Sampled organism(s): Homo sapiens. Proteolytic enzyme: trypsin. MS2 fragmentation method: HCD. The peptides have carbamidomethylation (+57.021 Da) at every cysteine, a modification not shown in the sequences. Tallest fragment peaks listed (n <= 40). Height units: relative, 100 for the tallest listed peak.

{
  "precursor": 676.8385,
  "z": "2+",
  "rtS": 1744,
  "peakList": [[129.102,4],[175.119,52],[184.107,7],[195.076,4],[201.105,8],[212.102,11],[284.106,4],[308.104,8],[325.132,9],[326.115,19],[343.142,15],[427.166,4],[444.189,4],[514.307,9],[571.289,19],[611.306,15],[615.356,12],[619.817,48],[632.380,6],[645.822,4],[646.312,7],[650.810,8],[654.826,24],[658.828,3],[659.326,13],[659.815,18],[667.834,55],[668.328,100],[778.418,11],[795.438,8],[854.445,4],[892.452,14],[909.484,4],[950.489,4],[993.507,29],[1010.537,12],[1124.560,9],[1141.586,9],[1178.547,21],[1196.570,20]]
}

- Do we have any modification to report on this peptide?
  No.

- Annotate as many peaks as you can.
  175.119 -> y1; 184.107 -> a2; 195.076 -> b2-NH3; 212.102 -> b2; 325.132 -> b3-H2O; 326.115 -> b3-NH3; 343.142 -> b3; 427.166 -> b4-NH3; 444.189 -> b4; 514.307 -> y4-NH3; 571.289 -> y9++; 611.306 -> y10-NH3++; 615.356 -> y5-NH3; 619.817 -> y10++; 632.380 -> y5; 667.834 -> parent-H2O++; 668.328 -> parent-NH3++; 778.418 -> y6-NH3; 795.438 -> y6; 892.452 -> y7-NH3; 909.484 -> y7; 993.507 -> y8-NH3; 1010.537 -> y8; 1124.560 -> y9-NH3; 1141.586 -> y9; 1178.547 -> b10

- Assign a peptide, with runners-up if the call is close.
  NPMTNYTTVRR
Certainty: 0.99

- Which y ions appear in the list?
  y1, y5, y6, y7, y8, y9 and y10.